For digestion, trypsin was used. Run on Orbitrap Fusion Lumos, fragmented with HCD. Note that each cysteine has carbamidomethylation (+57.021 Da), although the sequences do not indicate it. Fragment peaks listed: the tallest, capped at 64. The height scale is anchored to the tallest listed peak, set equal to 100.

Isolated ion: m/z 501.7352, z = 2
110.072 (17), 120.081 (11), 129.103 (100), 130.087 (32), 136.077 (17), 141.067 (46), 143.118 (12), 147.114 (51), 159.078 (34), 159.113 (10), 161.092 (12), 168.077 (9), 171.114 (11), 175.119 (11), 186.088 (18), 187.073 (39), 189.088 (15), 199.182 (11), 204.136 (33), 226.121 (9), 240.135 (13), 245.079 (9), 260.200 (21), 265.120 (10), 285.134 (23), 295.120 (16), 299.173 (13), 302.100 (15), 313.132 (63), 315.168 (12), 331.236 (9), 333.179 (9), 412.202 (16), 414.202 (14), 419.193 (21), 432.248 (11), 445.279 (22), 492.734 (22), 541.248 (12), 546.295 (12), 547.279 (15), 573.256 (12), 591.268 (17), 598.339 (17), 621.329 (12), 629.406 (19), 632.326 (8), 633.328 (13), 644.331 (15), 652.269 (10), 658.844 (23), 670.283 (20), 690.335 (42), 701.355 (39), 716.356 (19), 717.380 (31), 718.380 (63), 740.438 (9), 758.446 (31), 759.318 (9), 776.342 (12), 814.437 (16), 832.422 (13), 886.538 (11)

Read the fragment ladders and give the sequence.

Neutral precursor mass: 1001.456 Da, from m/z 501.7352 at charge 2+.

y ions read from the C-terminal end; the starting point is water plus a proton (19.018):
y1 147.114: +128.096 = K
y2 204.136: +57.022 = G
y3 333.179: +129.043 = E
y5 591.268: +258.089 = perhaps E + E
y6 690.335: +99.067 = V
Taking the last y ion from MH+ leaves 312.13 = a gap, left open

b ladder, starting at 1.007 for a proton, read from the N-terminus:
b? 313.132: +312.125 = a gap, left open
b? 412.202: +99.070 = V
b? 541.248: +129.046 = E
b? 670.283: +129.035 = E
Interval from the last b ion to the full peptide (MH+ less H2O): 314.17 = possibly K + W

Partial sequence: {312.125}VEEEGK.

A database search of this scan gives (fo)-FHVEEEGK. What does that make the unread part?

The gap of 312.125 is (fo)-FH, calculated 312.122.
The peptide's calculated mass is 1001.445 Da.

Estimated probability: 90%
Fragment matches:
ion	m/z
imm H	110.072
imm F	120.081
y1-H2O	129.103
y1-NH3	130.087
y1	147.114
y2	204.136
a2	285.134
b2-H2O	295.120
b2	313.132
y3-H2O	315.168
y3	333.179
b3	412.202
y7²⁺	414.202
prec-H2O²⁺	492.734
b4	541.248
y5-H2O	573.256
y5	591.268
b5	670.283
y6	690.335